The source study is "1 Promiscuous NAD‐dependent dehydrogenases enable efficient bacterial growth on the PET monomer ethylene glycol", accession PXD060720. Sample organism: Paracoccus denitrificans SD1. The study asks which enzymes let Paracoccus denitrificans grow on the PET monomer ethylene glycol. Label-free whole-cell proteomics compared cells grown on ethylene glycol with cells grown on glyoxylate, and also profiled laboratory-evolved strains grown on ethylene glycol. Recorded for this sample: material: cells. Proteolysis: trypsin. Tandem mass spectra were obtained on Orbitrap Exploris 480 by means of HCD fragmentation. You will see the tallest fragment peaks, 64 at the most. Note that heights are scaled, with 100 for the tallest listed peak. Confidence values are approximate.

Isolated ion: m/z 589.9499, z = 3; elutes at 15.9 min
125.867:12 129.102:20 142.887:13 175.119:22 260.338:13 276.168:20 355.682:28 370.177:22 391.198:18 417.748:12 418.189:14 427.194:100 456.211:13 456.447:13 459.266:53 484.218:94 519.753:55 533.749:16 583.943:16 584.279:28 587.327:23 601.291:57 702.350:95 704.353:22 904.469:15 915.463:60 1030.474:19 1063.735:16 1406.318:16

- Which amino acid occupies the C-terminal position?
  Arginine (R).

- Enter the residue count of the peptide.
  Number of residues: 17.

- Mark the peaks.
  175.119 y(1)
459.266 y(5)
587.327 y(6)
702.350 y(7)
915.463 y(10)
1030.474 y(11)
584.279 y(12)(2+)
601.291 b(5)
427.194 b(7)(2+)
484.218 b(9)(2+)
533.749 b(10)(2+)
418.189 b(7)-H2O(2+)
583.943 p-H2O(3+)

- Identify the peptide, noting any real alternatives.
  SRIEDHDGGVDQGGGIR
Confidence: almost certain, 99%